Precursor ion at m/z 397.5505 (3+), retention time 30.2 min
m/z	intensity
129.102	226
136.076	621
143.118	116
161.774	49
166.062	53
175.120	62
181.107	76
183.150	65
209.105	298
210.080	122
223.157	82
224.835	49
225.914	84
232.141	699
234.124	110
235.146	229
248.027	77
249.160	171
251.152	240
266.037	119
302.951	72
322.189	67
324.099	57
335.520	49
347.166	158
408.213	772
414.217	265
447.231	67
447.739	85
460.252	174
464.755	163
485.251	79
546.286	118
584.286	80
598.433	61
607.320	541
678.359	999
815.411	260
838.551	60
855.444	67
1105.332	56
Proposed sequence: VYLHAFLDGR (99%)
Modified residues: none
Formula: C56H83N15O14
Calculated monoisotopic mass: 1189.6244 Da
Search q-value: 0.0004
Measured neutral mass: 1189.630 Da
Residues the ladder does not order: none
Interpreted peaks:
129.102	226	?
136.076	621	imm Y
143.118	116	?
161.774	49	?
166.062	53	?
175.120	62	y1
181.107	76	HA-CO internal
183.150	65	?
209.105	298	HA internal
210.080	122	?
223.157	82	LH-CO internal
224.835	49	?
225.914	84	?
232.141	699	y2
234.124	110	?
235.146	229	a2
248.027	77	?
249.160	171	?
251.152	240	LH internal
266.037	119	?
302.951	72	?
322.189	67	LHA internal
324.099	57	?
335.520	49	?
347.166	158	y3
408.213	772	y7²⁺
414.217	265	YLH internal
447.231	67	?
447.739	85	?
460.252	174	y4
464.755	163	y8²⁺
485.251	79	YLHA internal
546.286	118	y9²⁺
584.286	80	?
598.433	61	?
607.320	541	y5
678.359	999	y6
815.411	260	y7
838.551	60	?
855.444	67	?
1105.332	56	?

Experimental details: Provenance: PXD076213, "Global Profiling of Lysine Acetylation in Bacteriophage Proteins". SDS lysis with sonication, acetone precipitation, solubilisation in urea, RapiGest or deoxycholate, reduction and alkylation, trypsin digestion, C18 desalting, PTMScan acetyl-lysine immunoaffinity enrichment, LC-MS/MS on a Q Exactive HF. Digest: trypsin. Instrument: Q Exactive HF, HCD.